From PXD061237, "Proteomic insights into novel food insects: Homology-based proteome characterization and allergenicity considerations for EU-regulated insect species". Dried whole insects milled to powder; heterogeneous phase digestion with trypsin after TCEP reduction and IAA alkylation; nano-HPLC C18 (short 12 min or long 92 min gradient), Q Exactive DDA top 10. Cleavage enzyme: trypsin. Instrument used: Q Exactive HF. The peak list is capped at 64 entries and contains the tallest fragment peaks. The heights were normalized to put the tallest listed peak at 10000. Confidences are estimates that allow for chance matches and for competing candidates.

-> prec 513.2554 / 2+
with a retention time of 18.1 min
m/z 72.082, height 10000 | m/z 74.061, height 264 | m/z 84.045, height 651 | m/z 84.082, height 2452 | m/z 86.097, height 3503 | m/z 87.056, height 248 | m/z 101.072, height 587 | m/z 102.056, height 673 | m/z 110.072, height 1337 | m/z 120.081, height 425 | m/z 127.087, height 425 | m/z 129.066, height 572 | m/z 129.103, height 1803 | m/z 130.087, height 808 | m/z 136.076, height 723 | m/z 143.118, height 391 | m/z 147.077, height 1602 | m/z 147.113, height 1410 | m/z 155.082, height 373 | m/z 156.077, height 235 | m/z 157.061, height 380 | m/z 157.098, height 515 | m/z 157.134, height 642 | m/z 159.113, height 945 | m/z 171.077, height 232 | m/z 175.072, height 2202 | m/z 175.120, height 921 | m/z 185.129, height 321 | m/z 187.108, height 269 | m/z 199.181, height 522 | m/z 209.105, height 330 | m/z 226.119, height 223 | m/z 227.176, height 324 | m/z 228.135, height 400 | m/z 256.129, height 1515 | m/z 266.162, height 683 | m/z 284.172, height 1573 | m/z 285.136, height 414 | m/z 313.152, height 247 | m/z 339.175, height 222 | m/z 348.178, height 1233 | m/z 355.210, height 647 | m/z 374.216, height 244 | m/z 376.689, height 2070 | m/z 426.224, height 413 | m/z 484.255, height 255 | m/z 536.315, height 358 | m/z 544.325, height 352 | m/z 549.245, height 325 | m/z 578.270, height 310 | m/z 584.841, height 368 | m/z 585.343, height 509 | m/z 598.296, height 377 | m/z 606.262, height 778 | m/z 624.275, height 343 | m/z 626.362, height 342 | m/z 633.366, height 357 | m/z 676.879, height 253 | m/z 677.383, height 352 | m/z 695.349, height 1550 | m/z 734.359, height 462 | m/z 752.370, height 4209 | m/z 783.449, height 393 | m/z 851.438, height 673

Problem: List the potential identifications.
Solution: SSVGPNEAHK (99%)

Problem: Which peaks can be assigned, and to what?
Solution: 72.08 = imm. V, 84.05 = imm. E-H2O, 84.08 = imm. K-NH3, 87.06 = imm. N, 102.06 = imm. E, 110.07 = imm. H, 127.09 = int GP-CO, 129.10 = y1-H2O, 130.09 = y1-NH3, 147.08 = a2, 147.11 = y1, 155.08 = int GP, 157.06 = b2-H2O, 157.10 = int VG, 159.11 = int SV-CO, 175.07 = b2, 187.11 = int SV, 209.11 = int AH, 256.13 = b3-H2O, 266.16 = y2-H2O, 284.17 = y2, 313.15 = b4-H2O, 339.18 = y6-H2O(2+), 348.18 = y6(2+), 355.21 = y3, 376.69 = y7(2+), 426.22 = y8(2+), 484.26 = y4, 549.25 = int PNEAH, 598.30 = y5, 695.35 = y6, 734.36 = y7-H2O, 752.37 = y7, 851.44 = y8

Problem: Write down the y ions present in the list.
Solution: y1, y2, y3, y4, y5, y6, y7 and y8.

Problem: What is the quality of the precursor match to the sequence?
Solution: The error is +2.4 ppm relative to the theoretical m/z of 513.2542.